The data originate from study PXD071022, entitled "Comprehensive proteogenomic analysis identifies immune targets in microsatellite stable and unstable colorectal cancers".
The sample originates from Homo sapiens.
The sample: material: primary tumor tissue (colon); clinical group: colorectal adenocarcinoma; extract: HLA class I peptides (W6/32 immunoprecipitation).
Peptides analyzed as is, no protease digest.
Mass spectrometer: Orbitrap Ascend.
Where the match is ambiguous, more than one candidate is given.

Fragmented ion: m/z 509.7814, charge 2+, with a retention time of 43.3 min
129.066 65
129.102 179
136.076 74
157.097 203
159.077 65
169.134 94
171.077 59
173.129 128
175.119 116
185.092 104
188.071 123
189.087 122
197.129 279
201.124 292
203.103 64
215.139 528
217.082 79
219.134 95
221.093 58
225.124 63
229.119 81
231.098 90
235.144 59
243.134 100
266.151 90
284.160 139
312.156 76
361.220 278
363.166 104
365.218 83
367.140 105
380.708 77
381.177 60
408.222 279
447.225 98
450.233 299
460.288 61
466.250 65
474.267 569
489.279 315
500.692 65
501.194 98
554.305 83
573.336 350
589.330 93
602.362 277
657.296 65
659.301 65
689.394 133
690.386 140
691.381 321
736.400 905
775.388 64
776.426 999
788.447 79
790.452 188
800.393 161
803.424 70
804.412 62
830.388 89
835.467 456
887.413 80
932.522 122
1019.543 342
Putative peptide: EISSLQSVR
ID confidence: confident
PTMs: none
Theoretical neutral mass: 1017.5455 Da
Mass error: +2.7 ppm
Bond coverage: 6 of 8
From protein: Golgin subfamily A member 3 (GOLGA3, Q08378)
Residues: 567-575
Fragment matches: 175.119 (y1), 215.139 (a2), 225.124 (b2-H2O), 243.134 (b2), 312.156 (b3-H2O), 361.220 (y3), 489.279 (y4), 602.362 (y5), 689.394 (y6), 776.426 (y7)